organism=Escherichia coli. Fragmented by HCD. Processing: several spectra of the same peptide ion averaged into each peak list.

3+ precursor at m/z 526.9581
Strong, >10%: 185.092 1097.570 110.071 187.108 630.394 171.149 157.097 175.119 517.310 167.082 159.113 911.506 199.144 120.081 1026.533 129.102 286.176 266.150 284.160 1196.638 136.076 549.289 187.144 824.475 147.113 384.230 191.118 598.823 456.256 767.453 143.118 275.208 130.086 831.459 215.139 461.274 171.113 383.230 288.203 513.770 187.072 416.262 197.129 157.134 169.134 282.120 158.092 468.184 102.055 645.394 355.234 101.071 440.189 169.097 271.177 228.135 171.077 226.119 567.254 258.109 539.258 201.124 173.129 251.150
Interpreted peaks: 175.119 = y1 +R, 288.203 = y2 +L, 416.262 = y3 +Q, 517.310 = y4 +T, 630.394 = y5 +L, 767.453 = y6 +H, 384.230 = y6++, 824.475 = y7 +G, 911.506 = y8 +S, 456.256 = y8++, 1026.533 = y9 +D, 513.770 = y9++, 1097.570 = y10 +A, 549.289 = y10++, 1196.638 = y11 +V, 598.823 = y11++, 185.092 = b2 +PS, 284.160 = b3 +V, 383.230 = b4 +V, 158.092 = y1-NH3, 271.177 = y2-NH3, 167.082 = b2-H2O, 266.150 = b3-H2O, 157.097 = a2, 355.234 = a4, 143.118 = internal VA-CO, 159.113 = internal SV-CO, 169.097 = internal SV-H2O, 171.113 = internal VA, 171.149 = internal VV-CO, 187.072 = internal AD, 187.108 = internal SV, 187.144 = internal LT-CO, 197.129 = internal LT-H2O, 199.144 = internal VV, 215.139 = internal LT, 251.150 = internal HL, 282.120 = internal SGH, 286.176 = internal SVV, 101.071 = imm Q, 110.071 = imm H
Candidates, best first:
1) PSVVVADSGHLTQLR (prob. 0.99)
Formula: C68H115N21O22
Calculated mass: 1577.8526 Da
Explained intensity: 79%
Protein: Lipopolysaccharide export system permease protein LptF (lptF, P0AF98)
Stretches of unproven order: P1-S2